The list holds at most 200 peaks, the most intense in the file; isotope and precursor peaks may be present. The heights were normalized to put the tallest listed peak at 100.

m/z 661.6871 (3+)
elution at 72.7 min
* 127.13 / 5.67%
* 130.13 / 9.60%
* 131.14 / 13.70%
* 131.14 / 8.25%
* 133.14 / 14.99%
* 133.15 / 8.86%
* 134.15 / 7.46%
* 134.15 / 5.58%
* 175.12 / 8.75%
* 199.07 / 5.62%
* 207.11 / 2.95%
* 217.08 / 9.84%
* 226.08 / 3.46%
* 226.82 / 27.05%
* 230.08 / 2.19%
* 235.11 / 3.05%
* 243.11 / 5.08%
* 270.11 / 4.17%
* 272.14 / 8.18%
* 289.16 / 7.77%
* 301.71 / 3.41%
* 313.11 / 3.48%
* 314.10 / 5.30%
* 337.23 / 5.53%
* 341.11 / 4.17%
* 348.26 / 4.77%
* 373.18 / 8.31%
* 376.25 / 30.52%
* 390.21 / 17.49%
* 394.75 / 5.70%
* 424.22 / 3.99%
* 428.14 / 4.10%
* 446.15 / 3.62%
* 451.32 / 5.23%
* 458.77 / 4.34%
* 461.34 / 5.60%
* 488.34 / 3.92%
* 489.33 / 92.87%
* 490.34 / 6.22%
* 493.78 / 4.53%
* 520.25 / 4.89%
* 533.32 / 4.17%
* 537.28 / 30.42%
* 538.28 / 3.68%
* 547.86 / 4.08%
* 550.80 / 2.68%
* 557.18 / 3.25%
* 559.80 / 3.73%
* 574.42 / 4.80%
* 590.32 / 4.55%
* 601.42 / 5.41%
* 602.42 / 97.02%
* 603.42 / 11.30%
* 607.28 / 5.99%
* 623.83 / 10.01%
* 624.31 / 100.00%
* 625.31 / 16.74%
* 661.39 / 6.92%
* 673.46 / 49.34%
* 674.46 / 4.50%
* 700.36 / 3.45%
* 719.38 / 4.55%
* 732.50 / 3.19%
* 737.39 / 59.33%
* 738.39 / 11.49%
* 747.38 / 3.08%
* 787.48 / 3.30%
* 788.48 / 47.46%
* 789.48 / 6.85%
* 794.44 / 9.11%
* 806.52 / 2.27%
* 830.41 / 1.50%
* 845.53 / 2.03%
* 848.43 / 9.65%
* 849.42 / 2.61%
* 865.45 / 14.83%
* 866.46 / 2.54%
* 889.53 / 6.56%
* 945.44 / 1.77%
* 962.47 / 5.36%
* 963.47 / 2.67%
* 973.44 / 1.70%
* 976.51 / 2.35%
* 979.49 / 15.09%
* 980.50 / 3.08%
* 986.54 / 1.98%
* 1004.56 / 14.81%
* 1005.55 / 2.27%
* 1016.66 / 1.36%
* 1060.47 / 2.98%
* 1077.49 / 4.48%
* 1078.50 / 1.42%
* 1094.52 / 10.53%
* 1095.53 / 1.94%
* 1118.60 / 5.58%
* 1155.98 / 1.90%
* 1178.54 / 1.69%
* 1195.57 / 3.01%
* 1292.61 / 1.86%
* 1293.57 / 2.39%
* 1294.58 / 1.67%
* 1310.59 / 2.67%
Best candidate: (tmtpro)-ALLADTDNQLSFTNR
ID confidence: 99%
Not ruled out: none close
Mods: a TMTpro tag on the N-terminus | Theoretical neutral mass: 1982.0394 Da | Share of listed intensity explained: 83% | Backbone bonds with an ion: 14 of 14 | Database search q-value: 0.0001 | Species: Bdellovibrio bacteriovorus | Precursor neutral mass: 1982.039 Da
Fragment assignments: reporter ion (127.13); reporter ion (130.13); reporter ion (131.14); reporter ion (131.14); reporter ion (133.14); reporter ion (133.15); reporter ion (134.15); reporter ion (134.15); y1+ (175.12); DT-H2O internal (199.07); SF-CO internal (207.11); DT internal (217.08); DN internal (230.08); SF internal (235.11); NQ internal (243.11); y2-NH3+ (272.14); y2+ (289.16); a1+ (348.26); y3-NH3+ (373.18); b1+ (376.25); y3+ (390.21); y7-H2O++ (424.22); DTDN internal (446.15); a2+ (461.34); b2+ (489.33); b2+ iso1 (490.34); y4-NH3+ (520.25); y4+ (537.28); y4+ iso1 (538.28); a3+ (574.42); b3+ (602.42); b3+ iso1 (603.42); y5-NH3+ (607.28); y5+ (624.31); y5+ iso1 (625.31); b4+ (673.46); b4+ iso1 (674.46); y6-H2O+ (719.38); y6+ (737.39); y6+ iso1 (738.39); b5+ (788.48); b5+ iso1 (789.48); y7-NH3+ (848.43); y7+ (865.45); y7+ iso1 (866.46); b6+ (889.53); y8-NH3+ (962.47); y8-NH3+ iso1 (963.47); y8+ (979.49); y8+ iso1 (980.50); b7-H2O+ (986.54); b7+ (1004.56); b7+ iso1 (1005.55); y9-NH3+ (1077.49); y9-NH3+ iso1 (1078.50); y9+ (1094.52); y9+ iso1 (1095.53); b8+ (1118.60); y10-NH3+ (1178.54); y10+ (1195.57); y11-NH3+ (1293.57); y11-NH3+ iso1 (1294.58); y11+ (1310.59)

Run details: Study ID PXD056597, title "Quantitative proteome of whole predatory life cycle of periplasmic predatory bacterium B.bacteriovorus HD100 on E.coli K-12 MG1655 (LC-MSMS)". The material is from Bdellovibrio bacteriovorus HD100. Sample conditions: strain: HD100 and K-12 MG1655; material: cell pellet; genotype: wild type; medium: Ca/HEPES buffer. Cleaved with trypsin. The spectra were recorded on Orbitrap Fusion Lumos.